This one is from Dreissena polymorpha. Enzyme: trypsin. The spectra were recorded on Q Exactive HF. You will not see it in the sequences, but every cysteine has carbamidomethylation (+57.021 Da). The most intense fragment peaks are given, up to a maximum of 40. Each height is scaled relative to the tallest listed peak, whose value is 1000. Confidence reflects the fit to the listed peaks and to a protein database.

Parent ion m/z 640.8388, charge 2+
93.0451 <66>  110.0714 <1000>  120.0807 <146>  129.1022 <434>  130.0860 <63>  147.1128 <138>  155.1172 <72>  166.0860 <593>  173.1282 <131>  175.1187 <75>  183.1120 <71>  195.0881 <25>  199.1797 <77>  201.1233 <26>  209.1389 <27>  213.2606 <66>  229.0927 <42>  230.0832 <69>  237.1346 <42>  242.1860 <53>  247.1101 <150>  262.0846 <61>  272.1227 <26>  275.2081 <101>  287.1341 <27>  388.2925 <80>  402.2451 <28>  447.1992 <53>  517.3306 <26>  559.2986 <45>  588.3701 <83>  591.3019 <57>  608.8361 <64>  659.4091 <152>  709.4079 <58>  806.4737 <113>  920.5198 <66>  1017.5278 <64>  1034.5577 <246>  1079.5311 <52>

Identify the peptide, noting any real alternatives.
#1 VM[Oxidation]NNFAAELKK - firm

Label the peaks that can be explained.
147.1128 y1 +K, 275.2081 y2 +K, 388.2925 y3 +L, 517.3306 y4 +E, 588.3701 y5 +A, 659.4091 y6 +A, 806.4737 y7 +F, 920.5198 y8 +N, 1034.5577 y9 +N, 591.3019 y10^2+ +M[Oxidation], 247.1101 b2 +VM[Oxidation], 129.1022 y1-18, 130.0860 y1-17, 1017.5278 y9-17, 559.2986 y10-64^2+, 183.1120 b2-64, 608.8361 precursor-64^2+, 272.1227 int(AAE), 447.1992 int(NNFA), 120.0807 imm F

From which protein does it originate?
NTR domain-containing protein (DPMN_186243, A0A9D4I807), residues 257 to 267.

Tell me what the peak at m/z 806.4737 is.
The ion y7 gives the peak at m/z 806.4737; it corresponds to the last 7 residues (FAAELKK), charge 1+.